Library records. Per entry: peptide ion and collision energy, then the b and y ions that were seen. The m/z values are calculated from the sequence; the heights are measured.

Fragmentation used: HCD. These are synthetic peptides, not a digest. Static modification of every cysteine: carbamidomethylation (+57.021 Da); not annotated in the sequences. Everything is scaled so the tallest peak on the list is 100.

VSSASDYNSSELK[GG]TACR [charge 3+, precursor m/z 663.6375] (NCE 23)
(175.119, 2) (y1); (187.108, 32) (b2); (274.140, 2) (b3); (335.150, 5) (y2); (345.177, 4) (b4); (375.190, 4) (y5(2+)); (406.187, 6) (y3); (431.732, 5) (y6(2+)); (496.253, 1) (y7(2+)); (507.234, 20) (y4);
(539.769, 2) (y8(2+)); (547.236, 2) (b6); (583.285, 4) (y9(2+)); (640.307, 6) (y10(2+)); (710.299, 1) (b7); (721.838, 10) (y11(2+)); (749.372, 11) (y5); (779.352, 15) (y12(2+)); (822.868, 56) (y13(2+)); (824.342, 2) (b8);
(858.386, 24) (y14(2+)); (862.456, 6) (y6); (901.902, 100) (y15(2+)); (945.418, 59) (y16(2+)); (991.499, 5) (y7); (1078.531, 5) (y8); (1127.449, 1) (b11); (1165.563, 4) (y9); (1279.606, 3) (y10)

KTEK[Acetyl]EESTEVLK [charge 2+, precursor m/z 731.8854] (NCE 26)
(147.113, 44) (y1); (230.150, 9) (b2); (260.197, 58) (y2); (359.193, 8) (b3); (359.265, 23) (y3); (589.356, 6) (y5); (602.291, 8) (b10(2+)); (658.341, 7) (b5); (658.833, 6) (b11(2+)); (667.838, 20) (y11(2+));
(676.388, 14) (y6); (787.383, 17) (b6); (805.430, 21) (y7); (934.473, 30) (y8); (975.463, 7) (b8); (1104.505, 72) (b9); (1203.574, 100) (b10); (1233.621, 33) (y10); (1316.658, 59) (b11); (1334.669, 87) (y11)

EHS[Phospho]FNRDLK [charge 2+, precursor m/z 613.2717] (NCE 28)
(147.113, 29) (y1); (260.197, 100) (y2); (267.109, 60) (b2); (375.224, 6) (y3); (434.107, 5) (b3); (480.221, 4) (y7(2+)); (540.219, 16) (b8(2+)); (548.750, 16) (y8(2+)); (645.368, 11) (y5); (792.436, 26) (y6);
(959.435, 26) (y7); (966.347, 12) (b7); (1079.431, 6) (b8)

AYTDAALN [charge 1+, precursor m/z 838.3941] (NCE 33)
(133.061, 33) (y1); (235.108, 73) (b2); (246.145, 56) (y2); (451.182, 69) (b4); (522.219, 96) (b5); (593.257, 100) (b6)

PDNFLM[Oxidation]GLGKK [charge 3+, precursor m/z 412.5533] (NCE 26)
(147.113, 14) (y1); (213.087, 11) (b2); (223.160, 2) (y4(2+)); (251.671, 9) (y5(2+)); (275.208, 4) (y2); (325.189, 21) (y6(2+)); (327.130, 24) (b3); (332.229, 32) (y3); (381.731, 6) (y7(2+)); (445.313, 12) (y4);
(455.265, 6) (y8(2+)); (474.198, 92) (b4); (502.335, 100) (y5); (512.286, 15) (y9(2+)); (569.800, 36) (y10(2+)); (587.282, 50) (b5); (649.370, 52) (y6); (734.318, 2) (b6); (762.454, 7) (y7); (791.339, 6) (b7);
(909.523, 3) (y8)

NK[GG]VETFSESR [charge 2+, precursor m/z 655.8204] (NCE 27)
(262.151, 8) (y2); (357.188, 43) (b2); (456.257, 28) (b3); (478.226, 11) (y4); (585.299, 5) (b4); (598.799, 24) (y9(2+)); (625.294, 11) (y5); (686.347, 3) (b5); (726.342, 26) (y6); (833.415, 3) (b6);
(855.384, 72) (y7); (954.453, 100) (y8); (1049.490, 2) (b8)

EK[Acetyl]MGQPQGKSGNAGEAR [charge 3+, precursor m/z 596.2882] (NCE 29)
(246.156, 8) (y2); (300.155, 14) (b2); (431.196, 2) (b3); (432.220, 4) (y4); (473.739, 7) (y10(2+)); (503.257, 4) (y5); (537.768, 2) (y11(2+)); (586.294, 100) (y12(2+)); (616.276, 2) (b5); (674.322, 5) (y7);
(678.834, 35) (y14(2+)); (744.355, 43) (y15(2+)); (761.354, 13) (y8); (889.449, 1) (y9); (946.470, 11) (y10); (1171.581, 6) (y12)

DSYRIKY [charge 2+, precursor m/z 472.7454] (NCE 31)
(182.081, 84) (y1); (203.066, 27) (b2); (310.176, 27) (y2); (371.716, 9) (y5(2+)); (382.208, 4) (b6(2+)); (415.232, 44) (y6(2+)); (522.231, 100) (b4); (579.361, 37) (y4); (635.315, 43) (b5); (742.425, 72) (y5);
(763.410, 85) (b6); (829.457, 18) (y6)